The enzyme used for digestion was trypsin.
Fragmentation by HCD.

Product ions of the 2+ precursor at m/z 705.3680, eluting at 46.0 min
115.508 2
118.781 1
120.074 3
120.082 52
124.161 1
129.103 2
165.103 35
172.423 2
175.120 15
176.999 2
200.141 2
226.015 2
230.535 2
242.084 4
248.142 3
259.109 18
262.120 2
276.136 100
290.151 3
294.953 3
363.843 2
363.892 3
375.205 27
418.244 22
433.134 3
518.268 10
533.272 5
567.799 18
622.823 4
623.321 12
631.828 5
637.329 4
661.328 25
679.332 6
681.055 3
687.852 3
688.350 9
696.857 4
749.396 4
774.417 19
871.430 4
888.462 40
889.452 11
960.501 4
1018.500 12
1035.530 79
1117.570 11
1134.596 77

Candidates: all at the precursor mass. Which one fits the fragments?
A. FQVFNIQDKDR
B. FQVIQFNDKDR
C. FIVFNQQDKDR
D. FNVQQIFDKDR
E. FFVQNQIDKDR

A
b and y ions matched: 15 for A, 11 for B, 7 for C, 6 for D and 7 for E.

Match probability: 0.99
Labelled peaks:
175.120  y1
290.151  y2
418.244  y3
533.272  y4
661.328  y5
774.417  y6
888.462  y7
1035.530  y8
518.268  y8 2+
1134.596  y9
567.799  y9 2+
631.828  y10 2+
276.136  b2
375.205  b3
749.396  b6
871.430  y7-NH3
1018.500  y8-NH3
1117.570  y9-NH3
622.823  y10-H2O 2+
623.321  y10-NH3 2+
259.109  b2-NH3
248.142  a2
696.857  prec-NH3 2+
262.120  internal FN
120.082  immonium F